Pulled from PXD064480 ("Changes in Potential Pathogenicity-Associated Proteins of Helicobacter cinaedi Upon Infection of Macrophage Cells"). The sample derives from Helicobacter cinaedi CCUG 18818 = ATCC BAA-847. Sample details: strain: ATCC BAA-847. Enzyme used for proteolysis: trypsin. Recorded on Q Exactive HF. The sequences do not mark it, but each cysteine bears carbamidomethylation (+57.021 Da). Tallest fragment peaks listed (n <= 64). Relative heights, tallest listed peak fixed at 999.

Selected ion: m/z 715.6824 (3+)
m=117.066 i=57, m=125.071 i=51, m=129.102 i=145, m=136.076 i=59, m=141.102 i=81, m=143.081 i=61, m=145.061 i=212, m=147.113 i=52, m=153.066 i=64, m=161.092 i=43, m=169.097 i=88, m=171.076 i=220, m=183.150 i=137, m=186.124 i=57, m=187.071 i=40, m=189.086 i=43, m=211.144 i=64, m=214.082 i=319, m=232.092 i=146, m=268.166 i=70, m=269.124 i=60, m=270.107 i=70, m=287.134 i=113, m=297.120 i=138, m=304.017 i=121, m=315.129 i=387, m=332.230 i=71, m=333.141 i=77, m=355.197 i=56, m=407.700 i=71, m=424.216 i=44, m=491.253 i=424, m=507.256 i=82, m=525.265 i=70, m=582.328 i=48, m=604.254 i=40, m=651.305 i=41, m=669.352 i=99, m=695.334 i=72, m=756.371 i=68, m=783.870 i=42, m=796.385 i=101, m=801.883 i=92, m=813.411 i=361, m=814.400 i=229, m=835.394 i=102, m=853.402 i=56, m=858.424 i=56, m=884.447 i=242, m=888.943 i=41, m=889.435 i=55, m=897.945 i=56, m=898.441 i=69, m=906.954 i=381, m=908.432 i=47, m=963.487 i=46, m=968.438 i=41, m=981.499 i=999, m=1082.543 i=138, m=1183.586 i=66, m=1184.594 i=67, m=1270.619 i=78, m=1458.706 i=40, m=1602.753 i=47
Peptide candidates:
#1 SGSTPLGSSTSTTPAGSSSYGKK	confident, 99%
Theoretical neutral mass: 2144.0233 Da
Precursor error: +1.0 ppm
Explained intensity: 77%
Protein match: Pyruvate flavodoxin oxidoreductase subunit beta (porB, A0AAI8ML96)
Protein positions: 150-172
Species: Helicobacter cinaedi
Fragment assignments:
147.113	y1
332.230	y3
582.328	y5
669.352	y6
813.411	y8
884.447	y9
981.499	y10
491.253	y10++
1082.543	y11
1183.586	y12
1270.619	y13
1458.706	y15
1602.753	y17
801.883	y17++
858.424	y18++
906.954	y19++
145.061	b2
232.092	b3
333.141	b4
129.102	y1-H2O
796.385	y8-NH3
963.487	y10-H2O
897.945	y19-H2O++
898.441	y19-NH3++
214.082	b3-H2O
315.129	b4-H2O
525.265	b6-H2O
117.066	a2
141.102	internal PA-CO
161.092	internal ST-CO
169.097	internal PA
171.076	internal ST-H2O
183.150	internal PL-CO
186.124	internal GK
189.086	internal ST
211.144	internal PL
268.166	internal PLG
355.197	internal PLGS
136.076	immonium Y
1184.594	y12 iso1